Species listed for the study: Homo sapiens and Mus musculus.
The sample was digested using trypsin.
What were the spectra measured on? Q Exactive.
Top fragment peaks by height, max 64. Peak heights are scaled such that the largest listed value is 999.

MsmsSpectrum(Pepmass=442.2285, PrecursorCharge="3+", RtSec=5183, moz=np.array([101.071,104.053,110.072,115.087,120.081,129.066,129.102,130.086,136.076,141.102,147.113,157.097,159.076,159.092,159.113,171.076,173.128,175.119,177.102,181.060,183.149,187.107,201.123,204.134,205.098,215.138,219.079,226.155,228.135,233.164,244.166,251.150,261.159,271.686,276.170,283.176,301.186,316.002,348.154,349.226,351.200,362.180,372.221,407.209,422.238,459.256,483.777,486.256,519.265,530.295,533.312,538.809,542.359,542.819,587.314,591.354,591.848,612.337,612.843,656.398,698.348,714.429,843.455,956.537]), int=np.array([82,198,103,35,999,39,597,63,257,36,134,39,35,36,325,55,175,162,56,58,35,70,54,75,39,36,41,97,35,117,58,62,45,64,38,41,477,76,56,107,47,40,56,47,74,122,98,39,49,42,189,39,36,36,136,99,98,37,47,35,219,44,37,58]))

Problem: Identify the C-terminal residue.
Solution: It is lysine (K).

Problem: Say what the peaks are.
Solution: y1 +K (147.113); y2 +G (204.134); y3 +P (301.186); y4 +A (372.221); y5 +S (459.256); y6 +A (530.295); y7 +G (587.314); b2 +FK (276.170); b3 +M (407.209); y1-H2O (129.102); y1-NH3 (130.086); y2-NH3 (187.107); y3-H2O (283.176); b4-H2O (486.256); imm(M) (104.053); imm(F) (120.081)

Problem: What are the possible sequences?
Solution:
1. FKMPSFGASAPGK (almost certain)